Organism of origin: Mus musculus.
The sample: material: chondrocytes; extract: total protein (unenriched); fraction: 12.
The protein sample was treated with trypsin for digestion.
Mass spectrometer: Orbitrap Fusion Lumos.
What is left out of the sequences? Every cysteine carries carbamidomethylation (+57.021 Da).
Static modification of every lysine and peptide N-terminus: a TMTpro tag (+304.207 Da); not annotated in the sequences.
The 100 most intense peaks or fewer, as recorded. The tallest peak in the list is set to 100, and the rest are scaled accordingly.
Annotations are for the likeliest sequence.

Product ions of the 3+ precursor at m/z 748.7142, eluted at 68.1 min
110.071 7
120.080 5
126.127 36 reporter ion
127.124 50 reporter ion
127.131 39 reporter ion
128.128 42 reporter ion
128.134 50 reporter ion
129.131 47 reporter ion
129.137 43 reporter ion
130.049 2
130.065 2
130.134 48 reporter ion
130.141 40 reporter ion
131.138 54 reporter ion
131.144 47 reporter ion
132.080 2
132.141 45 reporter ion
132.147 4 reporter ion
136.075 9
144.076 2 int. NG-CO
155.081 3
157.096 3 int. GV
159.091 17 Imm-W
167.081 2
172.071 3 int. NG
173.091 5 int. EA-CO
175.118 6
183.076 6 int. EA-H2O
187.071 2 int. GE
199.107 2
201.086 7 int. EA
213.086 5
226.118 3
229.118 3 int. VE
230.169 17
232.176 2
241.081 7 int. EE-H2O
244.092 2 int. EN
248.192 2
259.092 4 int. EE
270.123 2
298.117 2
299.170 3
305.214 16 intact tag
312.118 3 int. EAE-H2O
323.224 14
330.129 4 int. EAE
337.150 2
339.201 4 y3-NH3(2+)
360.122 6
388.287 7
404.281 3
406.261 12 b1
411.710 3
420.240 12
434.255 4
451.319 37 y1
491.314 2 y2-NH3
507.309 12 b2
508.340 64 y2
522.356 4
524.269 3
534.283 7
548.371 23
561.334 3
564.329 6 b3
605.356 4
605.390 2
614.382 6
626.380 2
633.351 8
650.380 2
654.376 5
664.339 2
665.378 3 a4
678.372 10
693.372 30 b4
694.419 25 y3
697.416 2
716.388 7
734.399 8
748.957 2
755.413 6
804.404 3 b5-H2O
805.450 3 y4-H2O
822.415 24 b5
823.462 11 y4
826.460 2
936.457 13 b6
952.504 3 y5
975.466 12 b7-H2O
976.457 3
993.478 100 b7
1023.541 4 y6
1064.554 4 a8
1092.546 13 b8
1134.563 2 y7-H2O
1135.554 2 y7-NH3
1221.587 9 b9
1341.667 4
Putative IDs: {"TTGEENGVEAEEWGK": "very high"}
PTMs: only the fixed ones; Formula: C84[13C]14H152N20[15N]4O35; Precursor error: +0.2 ppm; Matched intensity: 81%; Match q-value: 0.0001; Protein: Dynamin-1-like protein (Dnm1l, Q8K1M6); Species: Mus musculus; Precursor neutral mass: 2243.121 Da; Residues whose order the peaks leave open: none